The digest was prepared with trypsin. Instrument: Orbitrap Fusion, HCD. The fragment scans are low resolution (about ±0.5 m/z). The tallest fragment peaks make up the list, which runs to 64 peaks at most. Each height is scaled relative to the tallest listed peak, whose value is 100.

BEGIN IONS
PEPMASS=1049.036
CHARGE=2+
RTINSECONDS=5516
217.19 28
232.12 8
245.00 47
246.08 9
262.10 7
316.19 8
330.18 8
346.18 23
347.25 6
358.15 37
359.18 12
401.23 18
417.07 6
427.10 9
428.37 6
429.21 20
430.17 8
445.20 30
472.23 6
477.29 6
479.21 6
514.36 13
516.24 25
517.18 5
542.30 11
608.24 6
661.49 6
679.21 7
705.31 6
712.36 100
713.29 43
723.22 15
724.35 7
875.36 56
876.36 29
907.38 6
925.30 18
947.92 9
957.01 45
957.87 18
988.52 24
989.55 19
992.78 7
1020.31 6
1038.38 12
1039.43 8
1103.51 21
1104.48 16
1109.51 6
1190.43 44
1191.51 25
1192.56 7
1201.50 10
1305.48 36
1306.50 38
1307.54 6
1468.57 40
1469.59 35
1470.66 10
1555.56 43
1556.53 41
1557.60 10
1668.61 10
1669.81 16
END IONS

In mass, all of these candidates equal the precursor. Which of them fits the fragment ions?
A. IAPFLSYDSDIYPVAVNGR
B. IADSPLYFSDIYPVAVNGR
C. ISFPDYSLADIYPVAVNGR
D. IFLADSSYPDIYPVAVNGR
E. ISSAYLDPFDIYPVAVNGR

Candidate A.

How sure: almost certain
Fragment assignments: 712.36: y7, 875.36: y8, 957.01: y17²⁺, 1190.43: y11, 1555.56: y14, 713.29: y7 13C, 1556.53: y14 13C, 1468.57: y13, 1305.48: y12, 1469.59: y13 13C, 445.20: y4, 876.36: y8 13C, 516.24: y5, 1191.51: y11 13C, 988.52: y9, 346.18: y3, 1103.51: y10, 429.21: b4, 401.23: a4, 1104.48: y10 13C, 514.36: a5, 542.30: b5, 1668.61: y15, 947.92: y17-H2O²⁺, 427.10: y4-H2O, 232.12: y2, 1109.51: b10, 907.38: b8, 517.18: y5 13C